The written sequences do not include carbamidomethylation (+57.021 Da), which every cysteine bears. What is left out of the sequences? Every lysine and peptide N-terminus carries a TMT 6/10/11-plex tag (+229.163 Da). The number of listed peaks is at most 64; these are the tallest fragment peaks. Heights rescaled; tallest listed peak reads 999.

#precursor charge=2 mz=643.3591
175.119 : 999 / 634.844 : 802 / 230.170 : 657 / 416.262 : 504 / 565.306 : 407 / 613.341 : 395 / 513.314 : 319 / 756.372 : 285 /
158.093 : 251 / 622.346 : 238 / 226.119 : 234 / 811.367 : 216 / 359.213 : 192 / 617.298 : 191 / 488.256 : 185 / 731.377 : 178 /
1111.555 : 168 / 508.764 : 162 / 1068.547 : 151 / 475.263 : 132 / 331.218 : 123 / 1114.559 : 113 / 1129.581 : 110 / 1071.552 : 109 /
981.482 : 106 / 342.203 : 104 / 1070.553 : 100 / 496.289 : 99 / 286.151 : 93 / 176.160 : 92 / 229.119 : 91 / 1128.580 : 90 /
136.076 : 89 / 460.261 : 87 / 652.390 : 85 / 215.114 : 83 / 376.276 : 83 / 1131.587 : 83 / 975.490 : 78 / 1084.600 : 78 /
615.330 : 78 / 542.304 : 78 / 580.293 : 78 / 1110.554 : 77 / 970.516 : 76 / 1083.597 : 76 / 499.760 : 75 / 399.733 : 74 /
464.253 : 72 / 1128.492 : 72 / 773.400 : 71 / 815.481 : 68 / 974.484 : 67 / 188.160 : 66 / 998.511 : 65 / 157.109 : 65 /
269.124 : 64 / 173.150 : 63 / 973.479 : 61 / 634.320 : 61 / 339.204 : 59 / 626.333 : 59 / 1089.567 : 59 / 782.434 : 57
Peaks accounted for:
mz,ion
175.119,y1 +R
416.262,y3 +QI
513.314,y4 +P
399.733,y6^2+ +ER
464.253,y7^2+ +E
359.213,b1 +E
488.256,b2 +E
617.298,b3 +E
773.400,b4 +R
998.511,b6 +PQ
499.760,b6^2+
157.109,y1-H2O
158.093,y1-NH3
496.289,y4-NH3
652.390,y5-NH3
756.372,b4-NH3
981.482,b6-NH3
331.218,a1
460.261,a2
970.516,a6
634.844,p-NH3^2+
226.119,internal-PQ
286.151,internal-ER
339.204,internal-PQI
230.170,intact tag
Matches:
- EEERPQIR (very high)
PTMs: only the fixed ones | Monoisotopic mass: 1284.6989 Da | Share of listed intensity explained: 57% | Order taken from the database: none

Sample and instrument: The sample was sourced from Mus musculus. Sample details: material: spinal cord, Triton X-100 insoluble fraction; extract: 0.5% Triton X-100 insoluble fraction. Proteins were cut into peptides with trypsin. Data acquired on Orbitrap Fusion Lumos.